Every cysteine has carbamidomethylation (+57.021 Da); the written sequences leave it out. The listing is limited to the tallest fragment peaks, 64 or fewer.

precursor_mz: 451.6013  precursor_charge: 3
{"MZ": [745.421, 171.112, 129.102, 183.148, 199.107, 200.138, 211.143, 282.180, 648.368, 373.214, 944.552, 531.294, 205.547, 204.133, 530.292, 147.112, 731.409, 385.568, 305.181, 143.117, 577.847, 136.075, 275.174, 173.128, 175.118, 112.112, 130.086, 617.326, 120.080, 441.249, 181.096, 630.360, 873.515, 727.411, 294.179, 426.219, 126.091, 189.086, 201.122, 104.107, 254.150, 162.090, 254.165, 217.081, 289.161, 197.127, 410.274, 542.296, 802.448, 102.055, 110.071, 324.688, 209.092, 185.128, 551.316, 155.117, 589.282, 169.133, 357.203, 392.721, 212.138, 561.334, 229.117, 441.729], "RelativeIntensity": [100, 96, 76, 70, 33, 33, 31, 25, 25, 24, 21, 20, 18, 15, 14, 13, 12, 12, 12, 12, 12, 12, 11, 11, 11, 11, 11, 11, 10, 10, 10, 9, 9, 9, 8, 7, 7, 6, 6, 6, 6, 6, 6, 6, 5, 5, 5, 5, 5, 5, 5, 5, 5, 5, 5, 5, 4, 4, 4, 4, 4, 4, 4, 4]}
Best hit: PTPIAKPPVFTGK
Estimated confidence: 99%
Modifications: none
Molecular formula: C65H105N15O16
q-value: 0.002
Species: Mus musculus
Neutral mass: 1351.782 Da
Order not shown by the fragments: P1-T2, P3-I4, V9-F10
Interpreted peaks: y7 (745.421), a2 (171.112), y1-18 (129.102), int(PI-28) (183.148), b2 (199.107), int(AK) (200.138), int(PI) (211.143), int(PIA) (282.180), y6 (648.368), y7(2+) (373.214), y9 (944.552), y2 (204.133), y1 (147.112), y11(3+) (385.568), y3 (305.181), y11(2+) (577.847), y1-17 (130.086), Imm-F (120.080), int(PPVF) (441.249), b2-18 (181.096), y6-18 (630.360), y8 (873.515), y7-18 (727.411), int(PPV) (294.179), int(PV) (197.127), int(PIAK) (410.274), int(PPVFT) (542.296), y6(2+) (324.688), int(IA) (185.128), y5 (551.316), int(PV-28) (169.133)

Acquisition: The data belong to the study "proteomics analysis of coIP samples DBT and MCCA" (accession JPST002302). Species of origin: Mus musculus. Proteolysis was carried out with trypsin. Precursors were fragmented using HCD; instrument: Q Exactive.